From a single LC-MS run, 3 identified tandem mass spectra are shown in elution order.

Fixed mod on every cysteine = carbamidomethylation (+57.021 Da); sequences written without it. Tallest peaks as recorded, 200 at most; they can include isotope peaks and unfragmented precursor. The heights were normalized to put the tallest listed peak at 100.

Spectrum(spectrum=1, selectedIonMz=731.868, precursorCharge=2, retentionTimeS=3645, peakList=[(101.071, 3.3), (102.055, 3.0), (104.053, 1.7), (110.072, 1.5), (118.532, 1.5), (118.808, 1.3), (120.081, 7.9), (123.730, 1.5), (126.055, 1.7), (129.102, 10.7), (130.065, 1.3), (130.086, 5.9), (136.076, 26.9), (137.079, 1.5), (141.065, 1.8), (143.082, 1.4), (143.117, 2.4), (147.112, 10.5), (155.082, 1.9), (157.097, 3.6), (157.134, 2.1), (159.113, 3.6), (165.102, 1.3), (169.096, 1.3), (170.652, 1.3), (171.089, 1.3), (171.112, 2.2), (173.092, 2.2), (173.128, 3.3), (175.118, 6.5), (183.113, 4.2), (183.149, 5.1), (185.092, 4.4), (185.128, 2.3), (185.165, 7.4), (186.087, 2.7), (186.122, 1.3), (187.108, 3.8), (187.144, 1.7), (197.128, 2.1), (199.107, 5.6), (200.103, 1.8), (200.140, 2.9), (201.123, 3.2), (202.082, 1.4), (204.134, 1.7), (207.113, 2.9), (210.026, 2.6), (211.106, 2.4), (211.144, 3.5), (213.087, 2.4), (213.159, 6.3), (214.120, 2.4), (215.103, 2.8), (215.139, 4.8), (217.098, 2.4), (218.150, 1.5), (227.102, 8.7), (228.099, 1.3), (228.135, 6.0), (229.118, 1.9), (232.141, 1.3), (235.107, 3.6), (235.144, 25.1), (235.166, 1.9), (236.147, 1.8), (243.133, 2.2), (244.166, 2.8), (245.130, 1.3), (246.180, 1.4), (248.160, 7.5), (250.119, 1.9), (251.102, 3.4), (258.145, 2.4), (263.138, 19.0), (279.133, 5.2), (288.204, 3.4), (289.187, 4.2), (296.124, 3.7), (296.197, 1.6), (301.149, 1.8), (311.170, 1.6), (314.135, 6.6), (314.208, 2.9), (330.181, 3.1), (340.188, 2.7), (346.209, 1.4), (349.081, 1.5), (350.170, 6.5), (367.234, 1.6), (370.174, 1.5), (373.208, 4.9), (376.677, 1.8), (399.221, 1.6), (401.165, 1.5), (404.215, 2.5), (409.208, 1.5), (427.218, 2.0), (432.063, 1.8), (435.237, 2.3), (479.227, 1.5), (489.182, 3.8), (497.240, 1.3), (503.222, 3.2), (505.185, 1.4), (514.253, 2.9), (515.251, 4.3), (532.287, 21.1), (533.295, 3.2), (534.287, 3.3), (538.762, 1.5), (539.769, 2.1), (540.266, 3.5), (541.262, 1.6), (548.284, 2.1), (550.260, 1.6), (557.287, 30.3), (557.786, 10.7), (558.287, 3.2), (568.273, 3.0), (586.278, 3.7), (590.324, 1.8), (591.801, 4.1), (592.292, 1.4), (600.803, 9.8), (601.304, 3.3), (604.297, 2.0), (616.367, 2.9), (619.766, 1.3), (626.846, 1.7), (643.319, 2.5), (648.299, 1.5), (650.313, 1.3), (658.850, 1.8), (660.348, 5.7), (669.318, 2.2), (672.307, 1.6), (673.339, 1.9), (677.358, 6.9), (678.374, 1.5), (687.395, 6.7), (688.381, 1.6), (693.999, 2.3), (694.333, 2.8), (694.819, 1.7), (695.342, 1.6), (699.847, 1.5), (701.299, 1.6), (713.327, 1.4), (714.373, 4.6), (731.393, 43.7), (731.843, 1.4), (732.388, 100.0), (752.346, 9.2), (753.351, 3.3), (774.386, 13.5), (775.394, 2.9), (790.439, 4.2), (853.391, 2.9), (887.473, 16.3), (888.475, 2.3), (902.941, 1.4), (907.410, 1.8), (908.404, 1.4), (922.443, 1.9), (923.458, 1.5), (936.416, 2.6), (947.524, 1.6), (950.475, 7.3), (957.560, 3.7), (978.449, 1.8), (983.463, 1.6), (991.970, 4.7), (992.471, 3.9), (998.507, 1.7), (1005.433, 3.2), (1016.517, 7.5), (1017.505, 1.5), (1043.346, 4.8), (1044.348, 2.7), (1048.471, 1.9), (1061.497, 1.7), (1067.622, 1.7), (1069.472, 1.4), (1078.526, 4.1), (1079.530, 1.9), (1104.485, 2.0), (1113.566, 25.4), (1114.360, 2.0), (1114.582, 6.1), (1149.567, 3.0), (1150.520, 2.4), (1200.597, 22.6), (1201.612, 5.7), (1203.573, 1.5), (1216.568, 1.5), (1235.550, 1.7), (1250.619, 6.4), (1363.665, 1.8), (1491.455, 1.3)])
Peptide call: VYSPELNQPRPY (firm, 99%)
Explained peaks:
101.071 → imm. Q
102.055 → imm. E
136.076 → imm. Y
137.079 → imm. Y isotope
157.097 → internal SP-CO
185.092 → internal SP
199.107 → internal PE-CO
200.140 → internal LN-CO
215.139 → internal EL-CO
227.102 → internal PE
228.135 → internal LN
235.144 → a2
236.147 → a2 isotope
243.133 → internal EL
245.130 → b2-H2O
251.102 → internal YS
263.138 → b2
279.133 → y2
296.124 → internal SPE-H2O
314.135 → internal SPE
340.188 → internal PEL
350.170 → b3
427.218 → internal SPEL
435.237 → y3
532.287 → y4
533.295 → y4 isotope
548.284 → y9-H2O(2+)
557.287 → y9(2+)
557.786 → y9(2+) isotope
558.287 → y9(2+) 2nd isotope
591.801 → y10-H2O(2+)
592.292 → y10-NH3(2+)
600.803 → y10(2+)
601.304 → y10(2+) isotope
643.319 → y5-NH3
660.348 → y5
774.386 → y6
775.394 → y6 isotope
887.473 → y7
888.475 → y7 isotope
998.507 → y8-H2O
1016.517 → y8
1113.566 → y9
1200.597 → y10
1363.665 → y11

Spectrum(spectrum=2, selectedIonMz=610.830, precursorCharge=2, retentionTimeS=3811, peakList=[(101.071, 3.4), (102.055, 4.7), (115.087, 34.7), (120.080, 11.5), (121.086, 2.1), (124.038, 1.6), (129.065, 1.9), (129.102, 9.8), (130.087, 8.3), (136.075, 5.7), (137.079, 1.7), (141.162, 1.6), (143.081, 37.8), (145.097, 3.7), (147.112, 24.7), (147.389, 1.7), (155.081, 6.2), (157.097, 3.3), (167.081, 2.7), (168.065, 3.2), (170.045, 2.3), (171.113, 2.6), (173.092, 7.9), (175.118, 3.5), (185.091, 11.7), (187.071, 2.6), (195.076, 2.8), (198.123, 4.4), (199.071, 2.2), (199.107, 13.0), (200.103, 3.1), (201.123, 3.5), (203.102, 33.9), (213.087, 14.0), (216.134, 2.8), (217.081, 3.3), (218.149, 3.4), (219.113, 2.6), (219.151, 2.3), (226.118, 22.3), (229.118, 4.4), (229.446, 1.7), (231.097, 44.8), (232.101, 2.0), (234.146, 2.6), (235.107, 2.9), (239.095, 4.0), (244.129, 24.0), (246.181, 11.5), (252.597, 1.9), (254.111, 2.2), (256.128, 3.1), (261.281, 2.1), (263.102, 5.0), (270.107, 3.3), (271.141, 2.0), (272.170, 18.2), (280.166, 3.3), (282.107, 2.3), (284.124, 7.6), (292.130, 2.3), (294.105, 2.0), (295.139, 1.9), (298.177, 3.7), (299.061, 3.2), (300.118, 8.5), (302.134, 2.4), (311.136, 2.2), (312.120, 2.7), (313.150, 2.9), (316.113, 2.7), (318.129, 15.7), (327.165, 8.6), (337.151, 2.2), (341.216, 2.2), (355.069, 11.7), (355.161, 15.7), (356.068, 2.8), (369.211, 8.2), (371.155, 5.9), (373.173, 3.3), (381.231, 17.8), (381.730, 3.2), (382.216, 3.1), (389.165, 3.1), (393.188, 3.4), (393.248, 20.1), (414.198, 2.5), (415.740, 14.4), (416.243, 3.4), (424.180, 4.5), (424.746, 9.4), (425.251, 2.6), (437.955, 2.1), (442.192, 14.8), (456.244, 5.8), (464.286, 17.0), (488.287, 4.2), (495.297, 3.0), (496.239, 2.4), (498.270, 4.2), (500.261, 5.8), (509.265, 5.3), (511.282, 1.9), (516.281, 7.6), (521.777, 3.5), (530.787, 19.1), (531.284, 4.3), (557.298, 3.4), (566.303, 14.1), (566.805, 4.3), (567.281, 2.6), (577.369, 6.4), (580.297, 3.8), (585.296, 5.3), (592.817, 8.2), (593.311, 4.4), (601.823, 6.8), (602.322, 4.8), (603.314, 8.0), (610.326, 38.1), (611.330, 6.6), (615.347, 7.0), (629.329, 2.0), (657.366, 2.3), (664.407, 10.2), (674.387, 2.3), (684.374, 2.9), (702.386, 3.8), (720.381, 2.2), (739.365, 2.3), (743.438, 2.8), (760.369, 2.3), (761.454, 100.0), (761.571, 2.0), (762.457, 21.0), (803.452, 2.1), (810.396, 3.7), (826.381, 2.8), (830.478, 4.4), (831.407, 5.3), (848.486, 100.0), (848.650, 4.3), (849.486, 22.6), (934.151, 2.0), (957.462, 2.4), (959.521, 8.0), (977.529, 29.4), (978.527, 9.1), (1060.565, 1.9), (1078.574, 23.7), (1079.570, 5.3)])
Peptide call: AATESPSLAFVK (firm, 99%)
Explained peaks:
102.055 → imm. E
115.087 → a2
120.080 → imm. F
121.086 → imm. F isotope
129.102 → y1-H2O
130.087 → y1-NH3
143.081 → b2
145.097 → internal AT-CO
147.112 → y1
155.081 → internal AT-H2O
157.097 → internal SP-CO
167.081 → internal SP-H2O
173.092 → internal AT
185.091 → internal SP
199.071 → internal ES-H2O
201.123 → internal SL
203.102 → internal TE-CO
213.087 → internal TE-H2O
216.134 → a3
217.081 → internal ES
219.113 → internal AF
226.118 → b3-H2O
231.097 → internal TE
232.101 → internal TE isotope
244.129 → b3
246.181 → y2
280.166 → internal PSL-H2O
284.124 → internal ATE-H2O
298.177 → internal PSL
300.118 → internal TES-H2O
302.134 → internal ATE
318.129 → internal TES
355.161 → b4-H2O
369.211 → internal PSLA
373.173 → b4
381.231 → y7(2+)
381.730 → y7(2+) isotope
389.165 → internal ATES
393.248 → y3
415.740 → y8-H2O(2+)
416.243 → y8-H2O(2+) isotope
424.746 → y8(2+)
425.251 → y8(2+) isotope
442.192 → b5-H2O
464.286 → y4
516.281 → internal PSLAF
530.787 → y10-H2O(2+)
531.284 → y10-H2O(2+) isotope
566.303 → y11-H2O(2+)
566.805 → y11-H2O(2+) isotope
577.369 → y5
601.823 → precursor-H2O(2+)
602.322 → precursor-H2O(2+) isotope
615.347 → internal PSLAFV
664.407 → y6
739.365 → b8-H2O
743.438 → y7-H2O
761.454 → y7
762.457 → y7 isotope
810.396 → b9-H2O
830.478 → y8-H2O
848.486 → y8
849.486 → y8 isotope
957.462 → b10-H2O
959.521 → y9-H2O
977.529 → y9
978.527 → y9 isotope
1060.565 → y10-H2O
1078.574 → y10
1079.570 → y10 isotope

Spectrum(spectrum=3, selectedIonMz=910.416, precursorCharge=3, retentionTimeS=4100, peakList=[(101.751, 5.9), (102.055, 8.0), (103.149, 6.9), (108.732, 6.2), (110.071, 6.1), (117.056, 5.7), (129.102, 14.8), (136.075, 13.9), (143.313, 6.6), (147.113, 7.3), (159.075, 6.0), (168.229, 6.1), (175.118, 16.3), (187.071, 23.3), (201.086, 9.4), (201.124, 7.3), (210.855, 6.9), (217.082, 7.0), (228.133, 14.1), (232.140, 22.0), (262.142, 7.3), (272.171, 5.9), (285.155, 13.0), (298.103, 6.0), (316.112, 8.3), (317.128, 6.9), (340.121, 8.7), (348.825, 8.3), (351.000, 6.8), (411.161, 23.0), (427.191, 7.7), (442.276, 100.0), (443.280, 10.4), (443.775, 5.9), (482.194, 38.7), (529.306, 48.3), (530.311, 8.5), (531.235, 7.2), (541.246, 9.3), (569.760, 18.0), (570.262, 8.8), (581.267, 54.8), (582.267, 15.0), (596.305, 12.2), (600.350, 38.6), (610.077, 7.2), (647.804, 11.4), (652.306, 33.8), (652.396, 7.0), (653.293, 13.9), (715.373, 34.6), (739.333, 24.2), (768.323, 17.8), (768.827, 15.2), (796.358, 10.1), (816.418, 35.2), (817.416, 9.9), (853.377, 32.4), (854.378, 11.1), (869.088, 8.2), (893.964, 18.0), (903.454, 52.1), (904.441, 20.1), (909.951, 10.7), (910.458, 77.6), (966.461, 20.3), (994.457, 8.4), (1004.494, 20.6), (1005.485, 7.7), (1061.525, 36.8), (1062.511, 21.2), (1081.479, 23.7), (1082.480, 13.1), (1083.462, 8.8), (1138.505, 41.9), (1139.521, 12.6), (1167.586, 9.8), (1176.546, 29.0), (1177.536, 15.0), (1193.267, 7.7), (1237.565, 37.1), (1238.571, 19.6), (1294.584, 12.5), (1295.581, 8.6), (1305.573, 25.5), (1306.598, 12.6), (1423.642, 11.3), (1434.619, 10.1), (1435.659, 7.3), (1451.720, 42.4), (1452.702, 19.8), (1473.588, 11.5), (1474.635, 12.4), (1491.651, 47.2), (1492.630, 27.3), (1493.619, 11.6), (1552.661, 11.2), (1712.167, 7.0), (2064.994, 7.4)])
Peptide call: DSHAAVASGGLDGVGEEDGTSTDASPLGR selected as M+1 (firm, 99%)
Explained peaks:
102.055 → imm. E
110.071 → imm. H
159.075 → internal AS
175.118 → y1
187.071 → internal GE
217.082 → internal TD
228.133 → internal GGL
232.140 → y2
298.103 → internal GEE-H2O
316.112 → internal GEE
340.121 → b3
411.161 → b4
427.191 → b10(2+)
442.276 → y4
443.280 → y4 isotope
482.194 → b5
529.306 → y5
530.311 → y5 isotope
541.246 → b12(2+)
569.760 → b13(2+)
570.262 → b13(2+) isotope
581.267 → b6
582.267 → b6 isotope
600.350 → y6
647.804 → b15(2+)
652.306 → b7
653.293 → y13(2+)
715.373 → y7
739.333 → b8
796.358 → b9
816.418 → y8
817.416 → y8 isotope
853.377 → b10
854.378 → b10 isotope
903.454 → y9
966.461 → b11
1004.494 → y10
1061.525 → y11
1081.479 → b12
1082.480 → b12 isotope
1138.505 → b13
1176.546 → y12
1237.565 → b14
1238.571 → b14 isotope
1294.584 → b15
1295.581 → b15 isotope
1305.573 → y13
1423.642 → b16
1434.619 → y14
1474.635 → y15-NH3
1491.651 → y15
1552.661 → b17

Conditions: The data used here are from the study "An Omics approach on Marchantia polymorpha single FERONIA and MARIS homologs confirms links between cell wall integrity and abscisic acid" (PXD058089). The sample was prepared from Marchantia polymorpha. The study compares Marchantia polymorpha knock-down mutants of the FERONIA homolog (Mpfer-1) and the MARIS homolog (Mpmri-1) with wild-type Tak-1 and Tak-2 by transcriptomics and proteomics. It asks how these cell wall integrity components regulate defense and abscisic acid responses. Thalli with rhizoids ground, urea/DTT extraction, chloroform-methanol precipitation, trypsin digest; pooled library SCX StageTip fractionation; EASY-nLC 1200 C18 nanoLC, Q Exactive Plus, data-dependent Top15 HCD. Sample conditions: run type: fraction series; material: thallus with rhizoids; pooled conditions: Tak-1, Tak-2, Mpfer-1, Mpmri-1; extract: strong cation exchange fractionation; fraction: SCX fraction 5. The protease here was trypsin. Instrument = Q Exactive Plus; fragmentation = HCD.